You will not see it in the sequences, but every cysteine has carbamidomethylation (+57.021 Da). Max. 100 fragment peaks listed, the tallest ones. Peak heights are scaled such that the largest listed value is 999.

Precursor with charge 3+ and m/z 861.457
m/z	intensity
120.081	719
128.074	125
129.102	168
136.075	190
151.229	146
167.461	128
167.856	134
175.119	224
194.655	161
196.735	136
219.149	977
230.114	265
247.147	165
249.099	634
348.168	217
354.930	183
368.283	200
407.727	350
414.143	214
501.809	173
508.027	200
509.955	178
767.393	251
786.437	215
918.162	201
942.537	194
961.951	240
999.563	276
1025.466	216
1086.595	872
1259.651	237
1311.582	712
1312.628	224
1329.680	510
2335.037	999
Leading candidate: KKPEPNVLSLM[+15.9949]AGDSGGVNVGELVR [0.90]
Modifications: oxidation on M11
Monoisotopic mass: 2581.3534 Da
Bond coverage: 7 of 24
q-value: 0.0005
Neutral mass: 2581.349 Da
What each peak is: 175.119 is y1 | 786.437 is y7 | 942.537 is y9 | 999.563 is y10 | 1086.595 is y11 | 1329.680 is y14 | 129.102 is b2 2+ | 1312.628 is y14-NH3

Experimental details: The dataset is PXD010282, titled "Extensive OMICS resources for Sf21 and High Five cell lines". The study's record names Spodoptera frugiperda and Trichoplusia ni. Conditions of this sample: strain: High Five; material: cells; extract: tryptic peptides, high pH reversed-phase prefractionated; method: MaxQuant Andromeda peak list, HCD FTMS. The enzyme used for digestion was trypsin. Charge deconvolution was applied to those fragments whose charge was readable.